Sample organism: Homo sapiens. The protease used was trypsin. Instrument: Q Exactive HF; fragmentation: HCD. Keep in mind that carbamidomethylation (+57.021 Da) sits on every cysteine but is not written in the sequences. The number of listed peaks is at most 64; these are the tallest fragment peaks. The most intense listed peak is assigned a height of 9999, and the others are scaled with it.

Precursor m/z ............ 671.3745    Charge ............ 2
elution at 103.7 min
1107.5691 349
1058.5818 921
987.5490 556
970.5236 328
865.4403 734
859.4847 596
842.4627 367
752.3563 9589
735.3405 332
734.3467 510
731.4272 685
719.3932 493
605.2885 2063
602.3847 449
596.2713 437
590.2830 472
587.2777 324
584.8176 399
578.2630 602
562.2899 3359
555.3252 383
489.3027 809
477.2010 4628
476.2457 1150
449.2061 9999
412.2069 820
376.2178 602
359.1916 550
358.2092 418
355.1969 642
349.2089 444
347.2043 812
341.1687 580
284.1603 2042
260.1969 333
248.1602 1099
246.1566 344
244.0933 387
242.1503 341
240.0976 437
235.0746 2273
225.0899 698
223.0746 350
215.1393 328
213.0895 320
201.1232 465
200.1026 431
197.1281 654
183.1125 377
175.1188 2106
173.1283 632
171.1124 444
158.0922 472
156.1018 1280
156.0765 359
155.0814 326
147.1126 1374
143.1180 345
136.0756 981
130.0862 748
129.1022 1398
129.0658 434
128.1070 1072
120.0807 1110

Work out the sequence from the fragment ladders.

Precursor: m/z 671.3745; charge: 2+; neutral mass: 1340.734 Da.

From the C-terminus, the y series, with water plus one proton (19.018) as its origin:
y1 147.1126: +128.0948 = K
y2 248.1602: +101.0476 = T
y3 376.2178: +128.0576 = Q
y4 489.3027: +113.0849 = L/I
y5 602.3847: +113.0820 = L/I
y6 731.4272: +129.0425 = E
y7 859.4847: +128.0575 = Q
y8 987.5490: +128.0643 = Q
y9 1058.5818: +71.0328 = A
Remainder from the last y ion to MH+: 283.16 = unidentified residues

Take a proton (1.007) as the start and read the b series from the N-terminus:
b1 156.1018: +155.0945 = L/I with the terminal +42.01
b2 284.1603: +128.0585 = Q
b3 355.1969: +71.0366 = A

The assignment is (+42.01)-LQAQQELLQTK, and calculation gives its mass as 1340.730 Da. Telling L from I takes more than these masses.

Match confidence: 0.90
Labelled peaks: 284.1603 = b2; 129.1022 = y1-H2O; 147.1126 = y1; 156.1018 = b1; 248.1602 = y2; 128.1070 = a1; 1058.5818 = y9; 489.3027 = y4; 130.0862 = y1-NH3; 731.4272 = y6; 355.1969 = b3; 376.2178 = y3; 859.4847 = y7; 987.5490 = y8; 359.1916 = y3-NH3; 602.3847 = y5; 358.2092 = y3-H2O; 584.8176 = y10-H2O(2+); 842.4627 = y7-NH3; 970.5236 = y8-NH3